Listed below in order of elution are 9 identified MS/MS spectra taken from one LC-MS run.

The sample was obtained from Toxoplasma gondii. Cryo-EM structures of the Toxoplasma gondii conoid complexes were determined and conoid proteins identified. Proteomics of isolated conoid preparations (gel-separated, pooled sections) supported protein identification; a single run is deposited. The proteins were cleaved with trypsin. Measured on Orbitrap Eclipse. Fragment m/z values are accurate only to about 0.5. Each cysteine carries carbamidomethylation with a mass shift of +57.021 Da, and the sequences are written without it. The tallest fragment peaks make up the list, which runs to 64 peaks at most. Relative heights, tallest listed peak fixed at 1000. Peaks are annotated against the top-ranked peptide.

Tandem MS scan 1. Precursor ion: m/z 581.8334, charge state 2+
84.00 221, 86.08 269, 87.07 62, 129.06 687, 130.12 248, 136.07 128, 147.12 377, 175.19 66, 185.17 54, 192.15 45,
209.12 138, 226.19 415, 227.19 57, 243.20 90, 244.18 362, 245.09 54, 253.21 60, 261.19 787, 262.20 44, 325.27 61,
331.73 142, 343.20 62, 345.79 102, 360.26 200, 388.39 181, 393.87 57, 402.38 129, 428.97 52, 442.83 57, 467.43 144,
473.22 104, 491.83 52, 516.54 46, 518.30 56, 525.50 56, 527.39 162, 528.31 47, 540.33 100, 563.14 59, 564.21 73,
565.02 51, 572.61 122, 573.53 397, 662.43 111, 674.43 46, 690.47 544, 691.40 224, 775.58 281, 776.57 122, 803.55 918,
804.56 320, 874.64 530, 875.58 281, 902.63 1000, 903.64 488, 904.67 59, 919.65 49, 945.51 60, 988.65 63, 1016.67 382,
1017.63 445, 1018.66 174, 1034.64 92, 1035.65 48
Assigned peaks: {"y1 +K": 147.12, "y2 +N": 261.19, "y3 +V": 360.26, "y8(2+)": 525.50, "b4": 527.39, "b5 +Y": 690.47, "b5(2+)": 345.79, "b6 +L": 803.55, "b6(2+)": 402.38, "b7 +V": 902.63, "b8 +N": 1016.67, "y2-H2O": 243.20, "y2-NH3": 244.18, "y3-NH3": 343.20, "b2-NH3": 253.21, "a5": 662.43, "a6": 775.58, "a8": 988.65, "imm. Y": 136.07, "b4 iso1": 528.31, "b5 iso1": 691.40, "b6 iso1": 804.56, "b7 iso1": 903.64}
Assignment: LREQYLVNK
Conf.: 0.99
Other possibilities: none close
Mods: none
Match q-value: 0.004
Organism: Toxoplasma gondii

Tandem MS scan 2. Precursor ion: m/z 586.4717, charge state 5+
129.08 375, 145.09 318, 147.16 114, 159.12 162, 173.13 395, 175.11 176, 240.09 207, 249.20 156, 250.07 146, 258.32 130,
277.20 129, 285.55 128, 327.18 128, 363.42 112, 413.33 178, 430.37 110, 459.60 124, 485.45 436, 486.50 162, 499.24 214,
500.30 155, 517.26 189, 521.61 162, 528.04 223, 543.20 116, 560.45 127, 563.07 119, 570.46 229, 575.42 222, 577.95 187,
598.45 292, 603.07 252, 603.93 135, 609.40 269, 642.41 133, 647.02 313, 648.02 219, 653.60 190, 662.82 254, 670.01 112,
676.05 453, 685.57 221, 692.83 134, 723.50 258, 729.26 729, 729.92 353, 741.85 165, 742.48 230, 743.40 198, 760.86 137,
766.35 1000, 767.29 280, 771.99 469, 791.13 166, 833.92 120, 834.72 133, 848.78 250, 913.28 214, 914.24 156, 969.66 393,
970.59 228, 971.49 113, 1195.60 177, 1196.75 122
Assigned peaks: {"y1 +R": 175.11, "y3 +TH": 413.33, "y5 +ND": 642.41, "y8(2+) +PET": 485.45, "y10 +PE": 1195.60, "y13(2+) +EKK": 791.13, "y14(2+) +D": 848.78, "y16(3+) +LE": 647.02, "y17(3+) +S": 676.05, "y18(3+) +C": 729.26, "y19(3+) +Q": 771.99, "b2 +TA": 173.13, "b4 +EQ": 430.37, "b5 +S": 517.26, "b5-H2O": 499.24, "a2": 145.09, "y4 or y13(3+)": 528.04, "y10(2+) or b6-H2O": 598.45, "y16(2+) or y8": 969.66, "y10 iso1": 1196.75}
Assignment: TAEQSVQCSLEDEKKPEPETNDTHR
Conf.: 0.99
Other possibilities: none close
Mods: only the fixed ones
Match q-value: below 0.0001
Organism: Toxoplasma gondii

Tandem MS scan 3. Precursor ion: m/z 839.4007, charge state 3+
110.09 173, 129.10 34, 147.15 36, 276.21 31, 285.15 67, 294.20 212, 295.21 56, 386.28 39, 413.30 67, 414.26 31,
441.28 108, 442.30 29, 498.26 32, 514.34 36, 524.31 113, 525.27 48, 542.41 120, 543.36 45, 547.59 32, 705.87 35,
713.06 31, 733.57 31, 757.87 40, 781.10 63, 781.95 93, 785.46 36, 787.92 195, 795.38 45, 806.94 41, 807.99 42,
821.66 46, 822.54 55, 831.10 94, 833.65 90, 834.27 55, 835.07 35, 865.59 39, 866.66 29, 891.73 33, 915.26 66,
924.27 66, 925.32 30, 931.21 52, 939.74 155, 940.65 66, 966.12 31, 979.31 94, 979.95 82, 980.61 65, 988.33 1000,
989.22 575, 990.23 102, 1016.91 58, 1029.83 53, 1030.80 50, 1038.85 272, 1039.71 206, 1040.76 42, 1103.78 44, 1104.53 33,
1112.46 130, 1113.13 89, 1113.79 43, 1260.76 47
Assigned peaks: {"y1 +K": 147.15, "y11": 1260.76, "y13(2+) +HY": 781.10, "y16(2+) +PGY": 939.74, "y17(2+) +P": 988.33, "y18(2+) +T": 1038.85, "y19(2+) +F": 1112.46, "b3 +VGH": 294.20, "b4 +F": 441.28, "b5 +T": 542.41, "b3-H2O": 276.21, "b5-H2O": 524.31, "y17-H2O(2+) or y17-NH3(2+)": 979.31, "prec-H2O(3+)": 833.65, "imm. H": 110.09, "b4 iso1": 442.30, "b5-H2O iso1": 525.27, "b5 iso1": 543.36}
Assignment: VGHFTPPGYHYNCNNRPSTAVK
Conf.: 0.90
Other possibilities: none close
Mods: only the fixed ones
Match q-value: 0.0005
Organism: Toxoplasma gondii

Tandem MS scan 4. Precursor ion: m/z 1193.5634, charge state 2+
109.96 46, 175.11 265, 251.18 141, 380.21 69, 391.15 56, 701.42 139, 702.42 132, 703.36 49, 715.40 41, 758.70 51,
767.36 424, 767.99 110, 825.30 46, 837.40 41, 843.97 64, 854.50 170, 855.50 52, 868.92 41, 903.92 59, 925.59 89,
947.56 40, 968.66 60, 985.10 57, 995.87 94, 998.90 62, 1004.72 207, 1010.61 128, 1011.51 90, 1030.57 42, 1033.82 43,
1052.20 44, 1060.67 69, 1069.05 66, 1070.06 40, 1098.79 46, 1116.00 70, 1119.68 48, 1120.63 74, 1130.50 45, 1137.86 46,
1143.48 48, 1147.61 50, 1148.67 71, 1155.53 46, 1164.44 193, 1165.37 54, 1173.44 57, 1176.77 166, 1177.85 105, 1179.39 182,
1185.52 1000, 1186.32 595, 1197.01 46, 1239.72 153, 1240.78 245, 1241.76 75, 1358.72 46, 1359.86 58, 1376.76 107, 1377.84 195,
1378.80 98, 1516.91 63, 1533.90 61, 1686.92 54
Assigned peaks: {"y1 +R": 175.11, "y3 +SE": 391.15, "y5 +YF": 701.42, "y10": 1239.72, "y11 +H": 1376.76, "y12(2+) +R": 767.36, "b2 +LH": 251.18, "b3 +E": 380.21, "b8": 854.50, "b9 +R": 1010.61, "b10 +H": 1147.61, "y11-H2O": 1358.72, "y11-NH3": 1359.86, "b8-NH3": 837.40, "b10-NH3": 1130.50, "a10": 1119.68, "prec-NH3(2+)": 1185.52, "b8 iso1": 855.50}
Assignment: LHENSASDRHPLAQEYFSER
Conf.: 0.90
Other possibilities: none close
Mods: none
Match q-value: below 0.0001
Organism: Toxoplasma gondii

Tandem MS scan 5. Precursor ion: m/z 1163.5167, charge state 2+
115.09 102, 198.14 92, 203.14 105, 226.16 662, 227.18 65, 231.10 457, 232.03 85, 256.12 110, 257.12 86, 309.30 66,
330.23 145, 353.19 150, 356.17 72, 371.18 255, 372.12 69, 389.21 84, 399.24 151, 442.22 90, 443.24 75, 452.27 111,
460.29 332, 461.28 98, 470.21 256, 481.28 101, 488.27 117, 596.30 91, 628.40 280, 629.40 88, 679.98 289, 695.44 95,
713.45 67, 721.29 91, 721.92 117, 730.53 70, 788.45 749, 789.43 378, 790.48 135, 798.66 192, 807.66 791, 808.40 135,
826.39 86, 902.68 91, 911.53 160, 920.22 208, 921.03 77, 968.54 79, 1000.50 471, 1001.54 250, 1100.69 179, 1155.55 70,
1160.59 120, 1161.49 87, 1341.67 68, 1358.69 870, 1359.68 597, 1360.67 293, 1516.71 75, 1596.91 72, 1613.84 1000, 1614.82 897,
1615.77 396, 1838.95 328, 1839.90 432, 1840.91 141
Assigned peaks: {"y4": 460.29, "y6 +PA": 628.40, "y7 +C": 788.45, "y9 +PD": 1000.50, "y10 +C": 1160.59, "y12 +PT": 1358.69, "y12(2+)": 679.98, "y13(2+) +T": 730.53, "y14 +G": 1516.71, "y15 +P": 1613.84, "y15(2+)": 807.66, "y17 +PQ": 1838.95, "y17(2+)": 920.22, "b2 +TE": 231.10, "b3 +V": 330.23, "b5 +SA": 488.27, "b7 +PQ": 713.45, "b10 +PGT": 968.54, "y4-H2O": 442.22, "y12-NH3": 1341.67, "y15-NH3": 1596.91, "y15-H2O(2+)": 798.66, "b4-H2O": 399.24, "b5-H2O": 470.21, "b7-H2O": 695.44, "a2": 203.14, "a4": 389.21, "y4 iso1": 461.28, "y6 iso1": 629.40, "y7 iso1": 789.43, "y9 iso1": 1001.54, "y10 iso1": 1161.49, "y12 iso1": 1359.68, "y15 iso1": 1614.82, "y17 iso1": 1839.90}
Assignment: TEVSAPQPGTPTCPDCPAPMGR
Conf.: 0.99
Other possibilities: none close
Mods: only the fixed ones
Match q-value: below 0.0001
Organism: Toxoplasma gondii

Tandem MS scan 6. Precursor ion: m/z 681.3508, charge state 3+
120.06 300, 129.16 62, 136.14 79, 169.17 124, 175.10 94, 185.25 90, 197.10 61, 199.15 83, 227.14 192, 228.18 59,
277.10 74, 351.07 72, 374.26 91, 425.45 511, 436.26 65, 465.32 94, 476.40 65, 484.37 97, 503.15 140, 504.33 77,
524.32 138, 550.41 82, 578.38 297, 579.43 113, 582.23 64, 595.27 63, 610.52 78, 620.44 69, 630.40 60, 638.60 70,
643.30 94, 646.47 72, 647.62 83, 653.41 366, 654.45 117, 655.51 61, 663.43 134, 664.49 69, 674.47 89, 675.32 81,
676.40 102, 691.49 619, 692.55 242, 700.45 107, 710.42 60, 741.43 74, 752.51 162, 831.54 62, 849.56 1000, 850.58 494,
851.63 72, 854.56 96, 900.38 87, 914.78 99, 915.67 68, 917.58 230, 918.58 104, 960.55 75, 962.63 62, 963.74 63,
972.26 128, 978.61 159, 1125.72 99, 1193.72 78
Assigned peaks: {"y1 +R": 175.10, "y4 +TFT": 524.32, "y5 +E": 653.41, "y6 +V": 752.51, "y7 +P": 849.56, "y7(2+)": 425.45, "y8 +E": 978.61, "y9 +F": 1125.72, "y11(2+) +PE": 676.40, "b5": 465.32, "b6 +L": 578.38, "b7 +L": 691.49, "b9 +PE": 917.58, "b11 +FE": 1193.72, "y7-H2O": 831.54, "y8-H2O": 960.55, "b7-NH3": 674.47, "a6": 550.41, "imm. F": 120.06, "b6 iso1": 579.43, "y5 iso1": 654.45, "b7 iso1": 692.55, "y7 iso1": 850.58, "b9 iso1": 918.58}
Assignment: AAAHNLLPEFEPVETFTR
Conf.: 0.99
Other possibilities: none close
Mods: none
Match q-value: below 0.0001
Organism: Toxoplasma gondii

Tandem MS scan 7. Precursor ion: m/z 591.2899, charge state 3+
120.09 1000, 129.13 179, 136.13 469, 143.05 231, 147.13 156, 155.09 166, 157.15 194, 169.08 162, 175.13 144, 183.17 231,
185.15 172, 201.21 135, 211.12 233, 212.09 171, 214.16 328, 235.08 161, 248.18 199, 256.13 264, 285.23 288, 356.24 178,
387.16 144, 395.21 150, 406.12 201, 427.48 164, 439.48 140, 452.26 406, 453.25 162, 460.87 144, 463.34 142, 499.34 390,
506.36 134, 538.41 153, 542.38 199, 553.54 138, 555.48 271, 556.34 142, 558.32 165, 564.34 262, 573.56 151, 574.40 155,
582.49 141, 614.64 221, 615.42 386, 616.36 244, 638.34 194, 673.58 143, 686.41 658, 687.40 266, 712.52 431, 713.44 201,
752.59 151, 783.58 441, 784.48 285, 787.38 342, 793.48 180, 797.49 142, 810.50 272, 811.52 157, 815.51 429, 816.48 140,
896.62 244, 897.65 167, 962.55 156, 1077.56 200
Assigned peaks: {"y1 +K": 147.13, "y2 +T": 248.18, "y3 +F": 395.21, "y4 +G": 452.26, "y5 +Y": 615.42, "y6 +A": 686.41, "y7 +E": 815.51, "y8 +F": 962.55, "y9 +D": 1077.56, "b2 +GP": 155.09, "b3 +T": 256.13, "b7": 582.49, "b9 +LD": 810.50, "y1-H2O": 129.13, "y7-H2O": 797.49, "b6-H2O": 463.34, "b7-H2O": 564.34, "imm. F": 120.09, "imm. Y": 136.13, "y4 iso1": 453.25, "y6 iso1": 687.40, "b9 iso1": 811.52, "y7 iso1": 816.48}
Assignment: GPTPAGTLDFEAYGFTK
Conf.: 0.99
Other possibilities: none close
Mods: none
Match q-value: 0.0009
Organism: Toxoplasma gondii

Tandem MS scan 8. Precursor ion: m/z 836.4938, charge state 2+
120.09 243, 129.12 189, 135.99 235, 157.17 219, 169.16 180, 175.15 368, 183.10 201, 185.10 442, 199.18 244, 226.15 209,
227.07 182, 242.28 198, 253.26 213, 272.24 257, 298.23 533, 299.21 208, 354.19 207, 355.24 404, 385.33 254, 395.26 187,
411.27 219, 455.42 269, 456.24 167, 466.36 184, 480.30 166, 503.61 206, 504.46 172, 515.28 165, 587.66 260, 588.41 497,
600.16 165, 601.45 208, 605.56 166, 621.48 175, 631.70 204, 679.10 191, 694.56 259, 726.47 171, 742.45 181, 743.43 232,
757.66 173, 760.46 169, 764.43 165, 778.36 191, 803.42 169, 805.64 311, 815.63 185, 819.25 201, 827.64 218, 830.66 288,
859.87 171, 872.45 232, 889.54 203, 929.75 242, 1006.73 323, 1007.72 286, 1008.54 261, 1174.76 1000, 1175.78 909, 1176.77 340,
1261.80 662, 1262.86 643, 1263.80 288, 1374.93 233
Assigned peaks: {"y1 +R": 175.15, "y10": 1174.76, "y11 +S": 1261.80, "y11(2+)": 631.70, "y12 +I": 1374.93, "b2 +LA": 185.10, "b3 +I": 298.23, "b4 +I": 411.27, "b5-H2O": 480.30, "a2 or y1-H2O": 157.17, "prec-H2O(2+)": 827.64, "imm. Y": 135.99, "y10 iso1": 1175.78, "y11 iso1": 1262.86}
Assignment: LAIISPYAQQVSLLR
Conf.: 0.90
Other possibilities: none close
Mods: none
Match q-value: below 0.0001
Organism: Toxoplasma gondii

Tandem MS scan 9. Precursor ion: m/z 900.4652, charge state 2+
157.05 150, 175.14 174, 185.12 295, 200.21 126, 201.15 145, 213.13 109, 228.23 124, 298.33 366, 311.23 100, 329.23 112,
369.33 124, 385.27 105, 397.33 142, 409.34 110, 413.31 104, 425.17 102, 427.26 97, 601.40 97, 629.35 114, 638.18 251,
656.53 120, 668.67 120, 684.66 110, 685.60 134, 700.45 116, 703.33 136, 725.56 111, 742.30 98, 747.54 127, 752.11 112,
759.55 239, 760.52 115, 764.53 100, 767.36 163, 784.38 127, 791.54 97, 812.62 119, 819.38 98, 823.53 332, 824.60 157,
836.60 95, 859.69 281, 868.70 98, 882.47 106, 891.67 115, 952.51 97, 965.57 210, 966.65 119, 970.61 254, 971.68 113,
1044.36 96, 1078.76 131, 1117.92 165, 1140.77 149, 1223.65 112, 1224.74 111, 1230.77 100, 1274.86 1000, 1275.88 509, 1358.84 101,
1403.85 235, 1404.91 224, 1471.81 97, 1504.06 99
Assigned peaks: {"y1 +R": 175.14, "y7": 823.53, "y8 +F": 970.61, "y10 +GL": 1140.77, "y12 +AM[Oxidation]": 1358.84, "y13 +L": 1471.81, "y15(2+) +VT": 836.60, "b2 +QV": 228.23, "b3 +T": 329.23, "y8-H2O": 952.51, "b3-H2O": 311.23, "b7-NH3": 700.45, "b8-H2O": 812.62, "a2": 200.21, "prec-H2O(2+)": 891.67, "y7 iso1": 824.60, "y8 iso1": 971.68}
Assignment: QVTLAM[Oxidation]GLFPFSM[Oxidation]LGR
Conf.: 0.99
Other possibilities: none close
Mods: oxidation on M6 and oxidation on M13
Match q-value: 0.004
Organism: Toxoplasma gondii